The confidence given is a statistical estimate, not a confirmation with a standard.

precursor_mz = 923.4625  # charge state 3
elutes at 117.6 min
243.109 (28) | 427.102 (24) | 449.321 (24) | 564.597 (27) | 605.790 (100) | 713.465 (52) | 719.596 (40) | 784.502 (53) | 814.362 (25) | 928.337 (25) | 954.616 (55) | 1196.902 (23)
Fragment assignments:
713.465 y7
784.502 y8 +A
954.616 y10 +AV
243.109 b2 +NQ
Rank 1: NQYC(cam)TFNDDIQGTASVAVAGLLAALR (0.60) / other (0.40)

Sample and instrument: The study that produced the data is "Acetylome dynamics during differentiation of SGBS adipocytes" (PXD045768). This one is from Homo sapiens. Conditions of this sample: strain: SGBS; material: differentiating adipocytes (cells); treatment: adipogenic differentiation; extract: acetyl-lysine immunoaffinity enriched peptides. The peptides come from proteins digested with trypsin. Instrument for these spectra: Q Exactive HF.